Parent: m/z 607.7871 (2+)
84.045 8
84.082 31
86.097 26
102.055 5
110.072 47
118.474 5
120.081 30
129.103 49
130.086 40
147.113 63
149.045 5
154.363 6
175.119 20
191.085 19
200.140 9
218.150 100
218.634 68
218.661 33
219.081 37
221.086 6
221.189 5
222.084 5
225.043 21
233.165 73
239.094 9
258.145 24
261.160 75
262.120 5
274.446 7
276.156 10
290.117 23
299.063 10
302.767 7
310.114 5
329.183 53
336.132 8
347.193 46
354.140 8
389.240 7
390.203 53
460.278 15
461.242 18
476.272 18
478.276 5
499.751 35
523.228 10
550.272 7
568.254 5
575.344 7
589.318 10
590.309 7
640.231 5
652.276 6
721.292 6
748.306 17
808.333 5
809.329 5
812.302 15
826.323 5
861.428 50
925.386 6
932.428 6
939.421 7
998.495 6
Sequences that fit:
1. DTHGNDVSLEK | 99%
PTMs: none
Molecular formula: C49H79N15O21
Theoretical neutral mass: 1213.5575 Da
Backbone bonds with an ion: 8 of 10
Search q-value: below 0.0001
Precursor neutral mass: 1213.560 Da
Stretches of unproven order: G4-D6
Annotation:
mz,ion
147.11,y1
861.43,y8
129.10,y1-H2O
110.07,immonium H
130.09,y1-NH3
499.75,y9 2+
84.08,immonium K-NH3
86.10,immonium L/I
258.15,y2-H2O
476.27,y4
276.16,y2
336.13,b3-H2O
354.14,b3
84.05,immonium E-H2O
389.24,y3
939.42,b9
550.27,y10 2+
575.34,y5
998.50,y9
721.29,b7-H2O
640.23,b6
826.32,b8
102.06,immonium E
808.33,b8-H2O

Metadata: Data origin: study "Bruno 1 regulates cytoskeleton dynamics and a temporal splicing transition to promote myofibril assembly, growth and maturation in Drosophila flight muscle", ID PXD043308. The sample material stems from Drosophila melanogaster. Recorded for this sample: material: flight muscle. The protein sample was treated with trypsin for digestion. The peptide ions were fragmented by HCD; the mass spectrometer was Q Exactive HF.